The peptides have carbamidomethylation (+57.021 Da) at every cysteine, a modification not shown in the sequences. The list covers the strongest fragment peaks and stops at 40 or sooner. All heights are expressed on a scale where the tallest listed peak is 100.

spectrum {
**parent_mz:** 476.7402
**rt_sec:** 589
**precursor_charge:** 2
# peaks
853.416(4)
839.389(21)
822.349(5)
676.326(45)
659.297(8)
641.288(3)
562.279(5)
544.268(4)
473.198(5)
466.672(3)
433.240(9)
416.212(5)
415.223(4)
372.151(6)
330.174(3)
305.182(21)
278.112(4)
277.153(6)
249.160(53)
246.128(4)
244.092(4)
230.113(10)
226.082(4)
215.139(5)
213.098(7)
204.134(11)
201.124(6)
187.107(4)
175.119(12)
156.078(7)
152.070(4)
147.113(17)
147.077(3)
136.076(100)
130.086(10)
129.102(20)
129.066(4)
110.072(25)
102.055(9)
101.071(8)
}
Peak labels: y1 at 147.113, y2 at 204.134, y3 at 305.182, y4 at 433.240, y5 at 562.279, y6 at 676.326, y7 at 839.389, b2 at 277.153, y1-H2O at 129.102, y1-NH3 at 130.086, y2-NH3 at 187.107, y4-NH3 at 416.212, y5-H2O at 544.268, y6-NH3 at 659.297, a2 at 249.160, internal-NE-H2O at 226.082, internal-QT at 230.113, internal-NE at 244.092, internal-YN at 278.112, internal-NEQ at 372.151, internal-NEQT at 473.198, Imm-Q at 101.071, Imm-E at 102.055, Imm-Y at 136.076
Rank 1: LYNEQTGK
Probability correct: 0.99
Mods: none
Monoisotopic mass: 951.4662 Da
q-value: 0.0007
Precursor neutral mass: 951.466 Da
Residues whose order the peaks leave open: none

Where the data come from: The proteins underwent trypsin digestion. Note that the data were acquired on Q Exactive HF with HCD fragmentation.